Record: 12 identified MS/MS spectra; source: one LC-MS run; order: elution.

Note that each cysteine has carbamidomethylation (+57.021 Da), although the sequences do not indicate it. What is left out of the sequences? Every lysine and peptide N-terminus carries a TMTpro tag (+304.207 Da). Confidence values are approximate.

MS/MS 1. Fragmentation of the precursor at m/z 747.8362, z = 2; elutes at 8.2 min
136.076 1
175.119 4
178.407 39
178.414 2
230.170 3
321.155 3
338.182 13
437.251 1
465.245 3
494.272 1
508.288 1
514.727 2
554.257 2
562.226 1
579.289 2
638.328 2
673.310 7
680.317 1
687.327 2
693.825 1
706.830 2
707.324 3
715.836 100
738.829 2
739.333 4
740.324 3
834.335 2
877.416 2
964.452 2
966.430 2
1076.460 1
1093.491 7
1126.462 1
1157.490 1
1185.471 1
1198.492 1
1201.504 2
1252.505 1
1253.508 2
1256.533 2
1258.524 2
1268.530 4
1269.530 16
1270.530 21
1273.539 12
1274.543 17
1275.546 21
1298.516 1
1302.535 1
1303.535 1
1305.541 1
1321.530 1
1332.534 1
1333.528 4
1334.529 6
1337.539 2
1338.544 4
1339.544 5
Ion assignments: 715.836 -> precursor-CH4SO²⁺; 338.182 -> y(2); 1093.491 -> b(7)-CH4SO; 175.119 -> y(1); 739.333 -> precursor-H2O²⁺ isotope; 465.245 -> b(1); 321.155 -> y(2)-NH3; 877.416 -> b(5)-CH4SO; 738.829 -> precursor-H2O²⁺; 966.430 -> y(8)-CH4SO; 638.328 -> a(3); 964.452 -> b(6)-CH4SO; 579.289 -> b(2); 554.257 -> y(4); 1157.490 -> b(7); 437.251 -> a(1); 136.076 -> immonium Y; 1303.535 -> b(8)-NH3; 1302.535 -> b(8)-H2O
Ranking:
1. CNSM[Oxidation]QSEYR (fairly high, 90%)
Explained intensity: 43%; Bond coverage: 5 of 8; Species: Homo sapiens; Residues whose order the peaks leave open: S3-Q5, S6-E7

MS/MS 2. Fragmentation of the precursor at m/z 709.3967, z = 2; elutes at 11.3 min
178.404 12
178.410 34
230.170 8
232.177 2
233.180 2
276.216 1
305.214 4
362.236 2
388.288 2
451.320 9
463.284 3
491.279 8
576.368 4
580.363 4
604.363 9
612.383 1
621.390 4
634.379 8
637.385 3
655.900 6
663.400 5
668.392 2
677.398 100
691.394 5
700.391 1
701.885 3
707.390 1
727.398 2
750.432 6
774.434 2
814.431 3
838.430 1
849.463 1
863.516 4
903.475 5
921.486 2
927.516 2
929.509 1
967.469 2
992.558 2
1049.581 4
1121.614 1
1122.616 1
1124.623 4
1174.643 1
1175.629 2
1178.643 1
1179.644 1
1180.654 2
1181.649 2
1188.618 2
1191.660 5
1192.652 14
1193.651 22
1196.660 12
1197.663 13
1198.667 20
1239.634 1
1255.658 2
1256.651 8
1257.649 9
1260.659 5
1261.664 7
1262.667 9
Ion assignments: 677.398 -> precursor-CH4SO²⁺; 451.320 -> y(1); 604.363 -> b(3); 491.279 -> b(2); 750.432 -> y(4)-CH4SO; 663.400 -> a(4); 903.475 -> b(6)-CH4SO; 691.394 -> b(4); 580.363 -> y(2); 305.214 -> tag ion; 576.368 -> a(3); 863.516 -> y(5)-CH4SO; 814.431 -> y(4); 463.284 -> a(2); 362.236 -> b(1); 774.434 -> b(5)-CH4SO; 967.469 -> b(6); 992.558 -> y(6)-CH4SO; 727.398 -> y(3); 927.516 -> y(5); 838.430 -> b(5); 700.391 -> precursor-H2O²⁺
Ranking:
1. GEISM[Oxidation]EK (fairly high, 90%)
Explained intensity: 43%; Bond coverage: 6 of 6; Species: Homo sapiens; Residues whose order the peaks leave open: none

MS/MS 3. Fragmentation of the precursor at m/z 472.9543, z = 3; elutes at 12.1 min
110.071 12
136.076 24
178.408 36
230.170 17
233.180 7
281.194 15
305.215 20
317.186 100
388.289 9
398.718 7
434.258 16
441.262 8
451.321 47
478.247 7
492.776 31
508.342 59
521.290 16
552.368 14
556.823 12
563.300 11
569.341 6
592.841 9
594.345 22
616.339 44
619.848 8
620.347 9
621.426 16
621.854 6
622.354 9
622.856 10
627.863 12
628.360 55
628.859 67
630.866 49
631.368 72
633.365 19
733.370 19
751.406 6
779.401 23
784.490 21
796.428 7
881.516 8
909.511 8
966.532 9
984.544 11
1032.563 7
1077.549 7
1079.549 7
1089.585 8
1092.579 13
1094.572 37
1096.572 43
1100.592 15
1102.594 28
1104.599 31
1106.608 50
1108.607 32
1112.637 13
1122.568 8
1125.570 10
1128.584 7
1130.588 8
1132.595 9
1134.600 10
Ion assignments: 317.186 -> b(3)²⁺; 508.342 -> y(2); 451.321 -> y(1); 616.339 -> b(3)-NH3; 136.076 -> immonium Y; 779.401 -> b(4)-NH3; 784.490 -> y(4); 305.215 -> tag ion; 633.365 -> b(3); 621.426 -> y(3); 966.532 -> b(6); 881.516 -> a(5); 909.511 -> b(5); 398.718 -> b(4)²⁺; 796.428 -> b(4)
Ranking:
1. RGDYLGK (fairly high, 95%)
Explained intensity: 31%; Bond coverage: 4 of 6; Species: Homo sapiens; Residues whose order the peaks leave open: R1-D3

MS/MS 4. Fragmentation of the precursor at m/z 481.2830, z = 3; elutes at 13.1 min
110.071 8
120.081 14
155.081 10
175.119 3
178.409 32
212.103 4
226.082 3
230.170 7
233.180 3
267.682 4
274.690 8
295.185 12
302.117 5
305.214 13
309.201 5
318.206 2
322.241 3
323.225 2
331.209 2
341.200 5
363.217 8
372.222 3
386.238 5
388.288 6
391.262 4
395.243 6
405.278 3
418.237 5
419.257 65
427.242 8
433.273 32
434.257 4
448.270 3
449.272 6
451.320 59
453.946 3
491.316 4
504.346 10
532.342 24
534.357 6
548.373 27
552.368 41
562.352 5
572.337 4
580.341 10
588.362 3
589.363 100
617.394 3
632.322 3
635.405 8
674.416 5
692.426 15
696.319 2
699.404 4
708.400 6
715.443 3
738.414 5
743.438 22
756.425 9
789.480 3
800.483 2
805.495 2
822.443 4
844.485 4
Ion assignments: 589.363 -> b(3); 419.257 -> b(1); 451.320 -> y(1); 552.368 -> y(2); 532.342 -> b(2); 743.438 -> b(5); 692.426 -> y(4)-CH4SO; 305.214 -> tag ion; 504.346 -> a(2); 155.081 -> internal GP; 756.425 -> y(4); 635.405 -> y(3)-CH4SO; 427.242 -> y(5)²⁺; 395.243 -> y(5)-CH4SO²⁺; 534.357 -> y(2)-H2O; 418.237 -> y(5)-H2O²⁺; 302.117 -> internal PGM[Oxidation]; 738.414 -> y(4)-H2O; 341.200 -> y(3)-H2O²⁺; 572.337 -> b(3)-NH3; 267.682 -> y(2)-H2O²⁺; 699.404 -> y(3); 391.262 -> a(1); 212.103 -> internal GPG; 789.480 -> y(5)-CH4SO; 715.443 -> a(5)
Ranking:
1. NLGPGM[Oxidation]TK (high, 99%)
Explained intensity: 63%; Bond coverage: 7 of 7; Species: Homo sapiens; Residues whose order the peaks leave open: none

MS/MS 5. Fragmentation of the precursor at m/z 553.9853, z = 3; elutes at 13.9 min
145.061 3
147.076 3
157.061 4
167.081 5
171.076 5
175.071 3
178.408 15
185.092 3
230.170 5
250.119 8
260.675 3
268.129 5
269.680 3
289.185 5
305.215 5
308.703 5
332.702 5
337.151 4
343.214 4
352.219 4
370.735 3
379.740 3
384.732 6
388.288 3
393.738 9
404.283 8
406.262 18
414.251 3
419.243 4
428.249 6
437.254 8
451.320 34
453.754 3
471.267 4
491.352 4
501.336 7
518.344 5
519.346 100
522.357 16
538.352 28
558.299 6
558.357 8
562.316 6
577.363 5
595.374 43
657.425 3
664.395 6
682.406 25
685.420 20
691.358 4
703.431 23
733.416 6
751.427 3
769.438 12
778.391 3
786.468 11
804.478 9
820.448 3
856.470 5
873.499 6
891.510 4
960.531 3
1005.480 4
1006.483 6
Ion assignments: 519.346 -> b(2); 595.374 -> y(3); 451.320 -> y(1); 538.352 -> y(2); 682.406 -> y(4); 703.431 -> b(4); 685.420 -> b(4)-H2O; 406.262 -> b(1); 769.438 -> y(5); 786.468 -> b(5)-H2O; 804.478 -> b(5); 501.336 -> b(2)-H2O; 873.499 -> b(6)-H2O; 664.395 -> y(4)-H2O; 577.363 -> y(3)-H2O; 305.215 -> tag ion; 332.702 -> y(4)-H2O²⁺; 856.470 -> y(6); 167.081 -> internal PS-H2O; 289.185 -> y(3)-H2O²⁺; 891.510 -> b(6); 491.352 -> a(2); 157.061 -> internal SS-H2O; 260.675 -> y(2)-H2O²⁺; 147.076 -> internal SS-CO; 751.427 -> y(5)-H2O; 960.531 -> b(7)-H2O; 269.680 -> y(2)²⁺; 185.092 -> internal PS; 175.071 -> internal SS; 145.061 -> internal SG
Ranking:
1. TLPSTSSSGSK (high, 99%)
Explained intensity: 69%; Bond coverage: 9 of 10; Species: Homo sapiens; Residues whose order the peaks leave open: P3-S4

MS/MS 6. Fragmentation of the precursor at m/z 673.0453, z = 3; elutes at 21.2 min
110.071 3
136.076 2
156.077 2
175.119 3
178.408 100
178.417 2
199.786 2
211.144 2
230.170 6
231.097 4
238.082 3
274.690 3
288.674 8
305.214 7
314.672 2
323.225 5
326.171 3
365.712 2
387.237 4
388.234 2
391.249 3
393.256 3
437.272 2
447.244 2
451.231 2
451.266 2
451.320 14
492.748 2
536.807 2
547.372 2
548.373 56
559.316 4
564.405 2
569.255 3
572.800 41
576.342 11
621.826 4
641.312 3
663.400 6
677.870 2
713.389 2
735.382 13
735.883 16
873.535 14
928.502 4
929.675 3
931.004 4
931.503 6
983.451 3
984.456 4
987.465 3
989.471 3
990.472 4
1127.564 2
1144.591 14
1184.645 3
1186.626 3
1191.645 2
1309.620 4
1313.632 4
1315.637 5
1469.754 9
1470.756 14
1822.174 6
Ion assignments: 548.373 -> y(2); 572.800 -> b(8)²⁺; 735.883 -> b(11)²⁺ isotope; 1470.756 -> b(11) isotope; 873.535 -> y(5); 1144.591 -> b(8); 451.320 -> y(1); 735.382 -> b(11)²⁺; 576.342 -> b(2); 1469.754 -> b(11); 288.674 -> b(2)²⁺; 305.214 -> tag ion; 663.400 -> y(3); 559.316 -> b(2)-NH3; 274.690 -> y(2)²⁺; 326.171 -> internal DPL; 569.255 -> internal PGPTTD; 677.870 -> b(10)²⁺; 365.712 -> b(4)²⁺; 713.389 -> b(4)-NH3; 1127.564 -> b(8)-NH3; 211.144 -> internal PL; 437.272 -> y(5)²⁺
Ranking:
1. RDPGPTTDPLDPK (high, 99%)
Explained intensity: 52%; Bond coverage: 6 of 12; Species: Homo sapiens; Residues whose order the peaks leave open: R1-D2, P3-G4, P5-D8, P9-L10

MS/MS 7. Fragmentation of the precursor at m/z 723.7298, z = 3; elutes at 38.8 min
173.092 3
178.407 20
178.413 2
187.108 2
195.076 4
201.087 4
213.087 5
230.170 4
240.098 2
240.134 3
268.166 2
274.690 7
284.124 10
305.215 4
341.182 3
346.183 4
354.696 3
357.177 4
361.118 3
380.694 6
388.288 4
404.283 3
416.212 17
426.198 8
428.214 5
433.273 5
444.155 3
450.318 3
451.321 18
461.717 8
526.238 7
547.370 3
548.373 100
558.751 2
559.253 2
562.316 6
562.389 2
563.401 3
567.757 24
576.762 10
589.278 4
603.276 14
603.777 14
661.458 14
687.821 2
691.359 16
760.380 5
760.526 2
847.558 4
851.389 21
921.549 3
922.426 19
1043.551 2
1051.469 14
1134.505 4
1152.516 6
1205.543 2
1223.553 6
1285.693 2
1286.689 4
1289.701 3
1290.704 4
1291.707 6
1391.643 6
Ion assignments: 548.373 -> y(2); 851.389 -> b(4); 922.426 -> b(5); 451.321 -> y(1); 691.359 -> b(3); 1051.469 -> b(6); 661.458 -> y(3); 274.690 -> y(2)²⁺; 1223.553 -> b(8); 1152.516 -> b(7); 562.316 -> b(2); 1391.643 -> b(10)-H2O; 433.273 -> b(1); 305.215 -> tag ion; 847.558 -> y(5); 201.087 -> internal AE; 1134.505 -> b(7)-H2O; 361.118 -> internal ECA; 173.092 -> internal TA; 1205.543 -> b(8)-H2O; 760.526 -> y(4); 187.108 -> internal VS
Ranking:
1. QEECAETAVSVIPK (high, 99%)
Explained intensity: 53%; Bond coverage: 13 of 13; Species: Homo sapiens; Residues whose order the peaks leave open: none

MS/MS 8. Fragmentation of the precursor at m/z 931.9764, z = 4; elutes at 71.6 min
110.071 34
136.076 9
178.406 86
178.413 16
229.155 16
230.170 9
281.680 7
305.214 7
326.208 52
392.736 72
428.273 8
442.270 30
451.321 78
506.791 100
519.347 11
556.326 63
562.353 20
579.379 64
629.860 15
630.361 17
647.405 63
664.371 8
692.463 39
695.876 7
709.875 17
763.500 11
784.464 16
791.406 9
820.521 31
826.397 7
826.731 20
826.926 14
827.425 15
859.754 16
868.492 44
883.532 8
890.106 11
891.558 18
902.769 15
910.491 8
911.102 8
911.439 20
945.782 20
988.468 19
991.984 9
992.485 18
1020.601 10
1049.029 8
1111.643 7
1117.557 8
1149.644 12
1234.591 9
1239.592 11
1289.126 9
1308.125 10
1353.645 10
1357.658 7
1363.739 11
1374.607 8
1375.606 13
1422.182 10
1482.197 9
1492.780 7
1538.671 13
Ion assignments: 506.791 -> b(6)²⁺; 451.321 -> y(1); 392.736 -> b(4)²⁺; 579.379 -> y(2); 647.405 -> b(3); 556.326 -> b(7)²⁺; 692.463 -> y(3); 110.071 -> immonium H; 820.521 -> y(5); 442.270 -> b(5)²⁺; 826.731 -> b(18)³⁺ isotope; 562.353 -> y(2)-NH3; 891.558 -> y(6); 992.485 -> b(14)²⁺ isotope; 630.361 -> b(8)²⁺ isotope; 709.875 -> b(9)²⁺; 784.464 -> b(4); 827.425 -> b(11)²⁺ isotope; 629.860 -> b(8)²⁺; 826.926 -> b(11)²⁺; 1149.644 -> y(8); 519.347 -> b(2); 1363.739 -> y(10); 763.500 -> y(4); 1020.601 -> y(7); 791.406 -> b(10)²⁺; 136.076 -> immonium Y; 991.984 -> b(14)²⁺; 883.532 -> b(5); 826.397 -> b(18)³⁺; 1111.643 -> b(7); 1492.780 -> y(11); 281.680 -> y(2)-NH3²⁺; 305.214 -> tag ion
Ranking:
1. TIQHVEVFCYASQDLHEDVEEAGALQK (high, 99%)
Explained intensity: 64%; Bond coverage: 22 of 26; Species: Homo sapiens; Residues whose order the peaks leave open: T1-I2, S12-D14, L15-H16

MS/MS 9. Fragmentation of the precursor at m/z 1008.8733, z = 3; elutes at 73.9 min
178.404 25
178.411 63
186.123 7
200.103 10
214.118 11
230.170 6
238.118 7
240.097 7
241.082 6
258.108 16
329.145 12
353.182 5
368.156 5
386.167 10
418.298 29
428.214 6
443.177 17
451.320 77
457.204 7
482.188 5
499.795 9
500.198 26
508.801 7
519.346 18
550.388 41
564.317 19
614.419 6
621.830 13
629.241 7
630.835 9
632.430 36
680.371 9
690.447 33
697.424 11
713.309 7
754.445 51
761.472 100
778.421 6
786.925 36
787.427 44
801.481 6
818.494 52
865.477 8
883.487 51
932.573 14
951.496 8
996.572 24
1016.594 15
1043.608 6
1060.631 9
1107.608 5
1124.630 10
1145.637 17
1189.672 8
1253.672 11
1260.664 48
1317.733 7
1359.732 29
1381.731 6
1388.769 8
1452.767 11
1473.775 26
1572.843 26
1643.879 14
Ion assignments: 761.472 -> b(4); 451.320 -> y(1); 818.494 -> b(5); 883.487 -> y(5); 754.445 -> y(4); 1260.664 -> b(9); 550.388 -> y(2); 632.430 -> b(3); 690.447 -> y(4)-CH4SO; 1359.732 -> b(10); 418.298 -> b(1); 1572.843 -> b(12); 1473.775 -> b(11); 996.572 -> y(6); 519.346 -> b(2); 1145.637 -> b(8); 443.177 -> internal PTED; 258.108 -> internal QE; 1016.594 -> b(7); 1643.879 -> b(13); 932.573 -> y(6)-CH4SO; 329.145 -> internal DVN; 1452.767 -> y(10); 1253.672 -> y(8); 214.118 -> internal VN; 697.424 -> y(3); 200.103 -> internal AQ; 386.167 -> internal QEQ; 1124.630 -> y(7); 1060.631 -> y(7)-CH4SO; 1388.769 -> y(10)-CH4SO; 865.477 -> y(5)-H2O; 1189.672 -> y(8)-CH4SO; 240.097 -> internal QE-H2O; 186.123 -> internal VN-CO; 1317.733 -> y(9)-CH4SO; 457.204 -> internal AQEQ; 1381.731 -> y(9); 428.214 -> internal DVNV; 614.419 -> b(3)-H2O; 368.156 -> internal QEQ-H2O; 1107.608 -> y(7)-NH3
Ranking:
1. ITLEGPTEDVNVAQEQIEGM[Oxidation]VK (high, 99%)
Explained intensity: 73%; Bond coverage: 20 of 21; Species: Homo sapiens; Residues whose order the peaks leave open: P6-T7

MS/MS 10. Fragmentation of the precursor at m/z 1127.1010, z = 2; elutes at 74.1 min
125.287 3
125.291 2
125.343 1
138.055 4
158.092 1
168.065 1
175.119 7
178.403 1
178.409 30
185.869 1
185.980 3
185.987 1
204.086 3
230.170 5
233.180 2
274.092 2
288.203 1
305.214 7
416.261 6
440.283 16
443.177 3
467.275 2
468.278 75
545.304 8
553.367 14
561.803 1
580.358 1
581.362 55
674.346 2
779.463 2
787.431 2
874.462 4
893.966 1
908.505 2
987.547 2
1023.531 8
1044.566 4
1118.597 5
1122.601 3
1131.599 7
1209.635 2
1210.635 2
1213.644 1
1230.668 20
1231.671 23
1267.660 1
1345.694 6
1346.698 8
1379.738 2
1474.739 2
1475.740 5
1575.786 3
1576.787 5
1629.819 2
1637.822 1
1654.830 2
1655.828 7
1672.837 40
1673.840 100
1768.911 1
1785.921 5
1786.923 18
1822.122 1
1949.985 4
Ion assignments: 468.278 -> b(1); 581.362 -> b(2); 1672.837 -> y(15); 1231.671 -> y(11) isotope; 1230.668 -> y(11); 440.283 -> a(1); 553.367 -> a(2); 545.304 -> y(4); 1346.698 -> y(12) isotope; 1023.531 -> b(6); 175.119 -> y(1); 1131.599 -> y(10); 305.214 -> tag ion; 416.261 -> y(3); 1345.694 -> y(12); 1785.921 -> y(16); 1118.597 -> precursor-NH3²⁺; 1576.787 -> y(14) isotope; 1044.566 -> y(9); 874.462 -> y(7); 1122.601 -> b(7); 1575.786 -> y(14); 443.177 -> internal PTED; 1654.830 -> y(15)-H2O; 908.505 -> b(5); 1210.635 -> b(8) isotope; 1209.635 -> b(8); 1379.738 -> b(10); 987.547 -> y(8); 787.431 -> y(6); 1474.739 -> y(13); 779.463 -> b(4); 674.346 -> y(5); 288.203 -> y(2); 1768.911 -> y(16)-NH3; 1213.644 -> y(11)-NH3; 158.092 -> y(1)-NH3
Ranking:
1. YIPTEDVSGLSLEEQLR (high, 99%)
Explained intensity: 63%; Bond coverage: 16 of 16; Species: Homo sapiens; Residues whose order the peaks leave open: none

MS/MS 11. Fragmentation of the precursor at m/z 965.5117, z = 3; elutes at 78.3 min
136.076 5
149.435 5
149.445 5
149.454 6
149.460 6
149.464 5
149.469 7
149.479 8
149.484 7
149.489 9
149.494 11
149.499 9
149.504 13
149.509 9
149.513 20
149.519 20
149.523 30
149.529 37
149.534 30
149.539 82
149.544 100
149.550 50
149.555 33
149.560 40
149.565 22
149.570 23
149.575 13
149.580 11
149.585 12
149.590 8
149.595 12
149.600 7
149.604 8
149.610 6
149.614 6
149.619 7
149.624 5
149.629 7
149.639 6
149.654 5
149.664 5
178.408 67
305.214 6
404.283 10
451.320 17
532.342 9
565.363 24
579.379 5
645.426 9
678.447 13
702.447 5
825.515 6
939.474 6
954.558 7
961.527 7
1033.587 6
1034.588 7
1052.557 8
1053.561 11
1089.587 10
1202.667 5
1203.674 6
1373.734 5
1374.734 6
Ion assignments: 565.363 -> y(2); 451.320 -> y(1); 678.447 -> y(3); 404.283 -> b(1); 1089.587 -> b(8); 532.342 -> b(2); 645.426 -> b(3); 961.527 -> b(7); 954.558 -> y(5); 825.515 -> y(4); 305.214 -> tag ion; 1203.674 -> b(9) isotope; 1374.734 -> b(11) isotope; 702.447 -> b(4); 1373.734 -> b(11); 1202.667 -> b(9); 136.076 -> immonium Y
Ranking:
1. VQLGGSDQLGNIM[Oxidation]SGYEFINK (fairly high, 90%)
Explained intensity: 16%; Bond coverage: 13 of 20; Species: Homo sapiens; Residues whose order the peaks leave open: G5-D7, G10-N11, I12-Y16

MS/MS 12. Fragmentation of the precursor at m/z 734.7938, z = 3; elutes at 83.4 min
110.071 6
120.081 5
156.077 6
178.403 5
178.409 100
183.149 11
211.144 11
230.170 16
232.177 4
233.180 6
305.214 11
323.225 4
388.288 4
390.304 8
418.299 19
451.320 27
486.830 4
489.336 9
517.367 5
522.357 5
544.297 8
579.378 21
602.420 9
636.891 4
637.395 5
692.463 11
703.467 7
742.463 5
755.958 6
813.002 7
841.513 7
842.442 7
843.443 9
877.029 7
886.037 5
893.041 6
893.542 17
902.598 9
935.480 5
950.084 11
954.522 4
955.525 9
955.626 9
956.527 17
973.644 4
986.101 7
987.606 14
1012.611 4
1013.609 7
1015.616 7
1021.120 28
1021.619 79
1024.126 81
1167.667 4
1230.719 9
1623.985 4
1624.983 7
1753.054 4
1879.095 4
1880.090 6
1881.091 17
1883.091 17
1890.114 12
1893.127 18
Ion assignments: 451.320 -> y(1); 579.378 -> y(3); 418.299 -> b(1); 692.463 -> y(4); 305.214 -> tag ion; 1230.719 -> y(9); 902.598 -> y(6); 489.336 -> b(2); 602.420 -> b(3); 955.626 -> b(6)-NH3; 390.304 -> a(1); 1624.983 -> b(12) isotope; 703.467 -> b(4); 893.041 -> y(14)²⁺; 755.958 -> b(11)²⁺; 522.357 -> y(2); 486.830 -> b(6)²⁺; 973.644 -> y(7); 1623.985 -> b(12)
Ranking:
1. LALTLRPCAPILGAK (high, 99%)
Explained intensity: 23%; Bond coverage: 11 of 14; Species: Homo sapiens; Residues whose order the peaks leave open: L5-R6, P7-C8, P10-I11

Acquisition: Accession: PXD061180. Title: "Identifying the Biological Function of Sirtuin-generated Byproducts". The biological source of the sample is Homo sapiens. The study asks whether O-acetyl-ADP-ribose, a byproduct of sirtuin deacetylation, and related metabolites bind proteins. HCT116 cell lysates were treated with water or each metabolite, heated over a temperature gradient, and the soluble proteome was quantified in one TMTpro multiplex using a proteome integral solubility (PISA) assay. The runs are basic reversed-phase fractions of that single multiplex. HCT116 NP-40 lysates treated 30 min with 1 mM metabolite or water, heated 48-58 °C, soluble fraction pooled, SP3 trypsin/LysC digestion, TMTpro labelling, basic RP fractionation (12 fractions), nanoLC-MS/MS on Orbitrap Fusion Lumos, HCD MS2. Sample conditions: strain: HCT116; material: cell lysate; extract: soluble fraction after 48-58 °C heat gradient; multiplexed treatments: water control, O-acetyl-ADP-ribose, ADP-ribose, nicotinamide, NAD, AMP (1 mM each). Peptides were generated by digestion with trypsin. The fragmentation method was HCD, and the measurements were made on Orbitrap Fusion Lumos.